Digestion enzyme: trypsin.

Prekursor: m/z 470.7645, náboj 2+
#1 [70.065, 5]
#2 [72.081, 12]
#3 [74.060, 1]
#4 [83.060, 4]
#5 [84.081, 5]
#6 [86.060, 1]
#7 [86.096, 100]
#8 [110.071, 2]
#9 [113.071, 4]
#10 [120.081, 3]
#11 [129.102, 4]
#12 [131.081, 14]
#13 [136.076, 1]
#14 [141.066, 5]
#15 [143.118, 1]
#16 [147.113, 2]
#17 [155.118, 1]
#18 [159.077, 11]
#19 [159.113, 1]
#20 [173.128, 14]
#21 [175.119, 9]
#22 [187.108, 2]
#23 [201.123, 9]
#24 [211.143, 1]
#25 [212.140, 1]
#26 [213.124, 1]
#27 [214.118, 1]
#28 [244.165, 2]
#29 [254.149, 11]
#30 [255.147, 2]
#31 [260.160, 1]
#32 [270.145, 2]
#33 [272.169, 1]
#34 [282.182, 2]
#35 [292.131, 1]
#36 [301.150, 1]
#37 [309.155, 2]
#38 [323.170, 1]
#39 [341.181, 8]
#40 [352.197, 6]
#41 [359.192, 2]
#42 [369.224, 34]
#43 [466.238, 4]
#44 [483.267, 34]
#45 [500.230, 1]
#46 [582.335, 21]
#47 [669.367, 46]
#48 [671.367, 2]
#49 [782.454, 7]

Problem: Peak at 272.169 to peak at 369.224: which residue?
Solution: The observed gap, 97.055, agrees with the residue mass of proline (P), 97.053.

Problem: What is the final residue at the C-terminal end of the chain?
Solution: R = arginine.

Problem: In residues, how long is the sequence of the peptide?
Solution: Length: 9 residues.

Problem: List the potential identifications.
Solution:
1) ASLSVNPPR - 99%

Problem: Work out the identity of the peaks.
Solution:
86.096,imm L/I
483.267,y4
369.224,y3
582.335,y5
131.081,a2
173.128,int. SL-CO
72.081,imm V
159.077,b2
254.149,b3-H2O
201.123,int. SL
175.119,y1
341.181,b4-H2O
782.454,y7
352.197,y3-NH3
70.065,imm P
141.066,b2-H2O
466.238,y4-NH3
359.192,b4
244.165,a3
255.147,y2-NH3
309.155,int. NPP
187.108,int. SV
301.150,int. SVN
159.113,int. SV-CO
272.169,y2
214.118,int. VN

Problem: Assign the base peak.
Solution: m/z 86.096, ion imm L/I, the immonium ion of leucine or isoleucine.

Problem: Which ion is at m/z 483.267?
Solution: The peak at m/z 483.267 is y4: the last 4 residues (NPPR), charge 1+.

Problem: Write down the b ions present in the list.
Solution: b2 and b4.